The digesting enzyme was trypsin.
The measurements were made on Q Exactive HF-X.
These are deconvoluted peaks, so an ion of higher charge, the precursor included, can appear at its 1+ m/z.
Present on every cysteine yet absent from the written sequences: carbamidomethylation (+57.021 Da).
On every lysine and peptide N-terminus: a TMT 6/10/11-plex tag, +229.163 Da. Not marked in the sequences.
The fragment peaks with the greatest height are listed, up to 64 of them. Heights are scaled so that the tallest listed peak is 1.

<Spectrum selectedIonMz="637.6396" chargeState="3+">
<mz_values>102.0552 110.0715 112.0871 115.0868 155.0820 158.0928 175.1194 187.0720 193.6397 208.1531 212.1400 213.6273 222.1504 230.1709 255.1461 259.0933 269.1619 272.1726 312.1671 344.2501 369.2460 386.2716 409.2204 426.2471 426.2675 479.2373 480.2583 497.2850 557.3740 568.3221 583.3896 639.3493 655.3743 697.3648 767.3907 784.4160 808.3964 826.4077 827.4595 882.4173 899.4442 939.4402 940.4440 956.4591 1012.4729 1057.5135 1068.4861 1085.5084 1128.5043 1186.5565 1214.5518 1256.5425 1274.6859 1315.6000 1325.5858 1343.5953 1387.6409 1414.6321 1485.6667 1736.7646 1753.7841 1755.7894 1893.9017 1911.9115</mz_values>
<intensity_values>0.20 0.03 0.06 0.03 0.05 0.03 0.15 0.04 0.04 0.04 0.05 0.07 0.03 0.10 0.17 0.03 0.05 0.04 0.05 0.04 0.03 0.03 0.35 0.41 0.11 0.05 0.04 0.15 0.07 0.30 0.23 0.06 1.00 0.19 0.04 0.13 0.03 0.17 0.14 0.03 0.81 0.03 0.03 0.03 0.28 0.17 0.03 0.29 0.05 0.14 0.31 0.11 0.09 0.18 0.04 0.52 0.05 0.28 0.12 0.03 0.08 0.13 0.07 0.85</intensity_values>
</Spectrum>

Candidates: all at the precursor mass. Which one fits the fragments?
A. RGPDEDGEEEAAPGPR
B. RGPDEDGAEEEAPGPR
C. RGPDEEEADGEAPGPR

A: RGPDEDGEEEAAPGPR.

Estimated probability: 99%
Ion assignments: immonium E at 102.0552; immonium R-NH3 at 112.0871; int(GP) at 155.0820; y1-NH3 at 158.0928; y1 at 175.1194; int(GE) at 187.0720; b1++ at 193.6397; y4++ at 213.6273; b2++ at 222.1504; whole tag at 230.1709; y2-NH3 at 255.1461; int(EE) at 259.0933; y2 at 272.1726; y3-NH3 at 312.1671; b1 at 386.2716; y4-NH3 at 409.2204; y4 at 426.2471; b2-NH3 at 426.2675; y5-NH3 at 480.2583; y5 at 497.2850; y6 at 568.3221; b4 at 655.3743; y7 at 697.3648; b5-NH3 at 767.3907; b5 at 784.4160; y8-H2O at 808.3964; y8 at 826.4077; b6-NH3 at 882.4173; b6 at 899.4442; b7-NH3 at 939.4402; b7-NH3 isotope at 940.4440; b7 at 956.4591; y10 at 1012.4729; a8 at 1057.5135; b8-NH3 at 1068.4861; b8 at 1085.5084; a9 at 1186.5565; b9 at 1214.5518; y12 at 1256.5425; a10 at 1315.6000; b10-H2O at 1325.5858; b10 at 1343.5953; b11 at 1414.6321; b12 at 1485.6667